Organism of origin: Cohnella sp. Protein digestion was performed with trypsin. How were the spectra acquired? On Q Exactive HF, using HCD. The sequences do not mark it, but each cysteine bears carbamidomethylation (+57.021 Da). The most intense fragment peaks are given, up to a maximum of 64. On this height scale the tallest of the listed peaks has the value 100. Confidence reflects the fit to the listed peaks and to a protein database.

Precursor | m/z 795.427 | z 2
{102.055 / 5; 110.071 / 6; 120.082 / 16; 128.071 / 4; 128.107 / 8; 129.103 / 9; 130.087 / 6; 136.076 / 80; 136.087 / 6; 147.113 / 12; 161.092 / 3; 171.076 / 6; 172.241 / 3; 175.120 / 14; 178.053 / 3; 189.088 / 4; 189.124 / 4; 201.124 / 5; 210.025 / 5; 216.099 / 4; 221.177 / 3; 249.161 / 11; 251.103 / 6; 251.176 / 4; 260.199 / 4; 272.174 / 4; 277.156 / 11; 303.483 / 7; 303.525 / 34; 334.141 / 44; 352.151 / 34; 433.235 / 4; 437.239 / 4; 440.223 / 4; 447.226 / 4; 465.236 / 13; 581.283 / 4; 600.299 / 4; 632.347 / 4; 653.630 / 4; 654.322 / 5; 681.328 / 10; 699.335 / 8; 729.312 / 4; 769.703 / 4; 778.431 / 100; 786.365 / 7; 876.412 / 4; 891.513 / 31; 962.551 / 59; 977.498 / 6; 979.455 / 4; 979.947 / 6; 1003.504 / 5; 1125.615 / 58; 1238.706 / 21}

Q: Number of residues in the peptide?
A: 13 amino acid residues.

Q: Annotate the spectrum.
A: 175.120 y1, 778.431 y6, 891.513 y7, 962.551 y8, 1125.615 y9, 1238.706 y10, 189.088 b2, 352.151 b3, 465.236 b4, 699.335 b6, 171.076 b2-H2O, 334.141 b3-H2O, 447.226 b4-H2O, 681.328 b6-H2O, 161.092 a2, 437.239 a4, 249.161 internal YL-CO, 251.103 internal SY, 277.156 internal YL, 136.076 imm(Y)

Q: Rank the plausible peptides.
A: TSYLYAIPMVLYR
Estimated confidence: 99%

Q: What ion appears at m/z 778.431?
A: At m/z 778.431 the ion is y6, which denotes the last 6 residues (PMVLYR), charge 1+.

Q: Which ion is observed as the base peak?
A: m/z 778.431 = y6; the last 6 residues (PMVLYR), charge 1+.